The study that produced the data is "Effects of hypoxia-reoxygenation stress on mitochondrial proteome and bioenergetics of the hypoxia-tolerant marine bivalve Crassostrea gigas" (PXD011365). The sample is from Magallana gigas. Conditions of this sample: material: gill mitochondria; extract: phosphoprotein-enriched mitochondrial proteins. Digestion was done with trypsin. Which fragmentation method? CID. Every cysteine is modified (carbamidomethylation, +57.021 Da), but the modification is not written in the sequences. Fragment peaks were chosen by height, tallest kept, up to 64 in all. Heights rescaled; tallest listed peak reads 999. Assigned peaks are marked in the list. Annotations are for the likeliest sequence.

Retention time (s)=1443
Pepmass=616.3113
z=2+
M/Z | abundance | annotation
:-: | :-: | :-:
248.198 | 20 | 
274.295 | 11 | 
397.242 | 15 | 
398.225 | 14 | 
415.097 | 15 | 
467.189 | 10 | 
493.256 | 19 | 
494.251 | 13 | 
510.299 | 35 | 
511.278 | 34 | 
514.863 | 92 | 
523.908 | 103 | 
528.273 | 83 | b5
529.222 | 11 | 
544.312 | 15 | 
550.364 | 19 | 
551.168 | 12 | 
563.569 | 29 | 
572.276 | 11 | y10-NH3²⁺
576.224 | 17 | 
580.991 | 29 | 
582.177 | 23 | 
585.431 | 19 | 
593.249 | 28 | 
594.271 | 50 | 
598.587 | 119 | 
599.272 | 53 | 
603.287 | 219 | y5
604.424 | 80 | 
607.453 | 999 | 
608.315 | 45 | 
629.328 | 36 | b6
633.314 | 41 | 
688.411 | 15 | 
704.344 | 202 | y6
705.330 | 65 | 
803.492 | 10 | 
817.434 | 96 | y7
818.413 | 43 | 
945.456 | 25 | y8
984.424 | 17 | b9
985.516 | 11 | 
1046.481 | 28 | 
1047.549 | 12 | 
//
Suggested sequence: ANTQLTPEETK
Assignment confidence: probable, 90%
Modified residues: none | Formula: C51H86N14O21 | Monoisotopic mass: 1230.6092 Da | Precursor error: -0.9 ppm | Share of listed intensity explained: 24% | Bond coverage: 5 of 10 | Protein: Methyltransferase FkbM domain-containing protein (CGI_10006333, K1PVI5) | Position in protein: 124-134 | Protein's organism: Magallana gigas | Residues the ladder does not order: A1-T3, P7-E9, T10-K11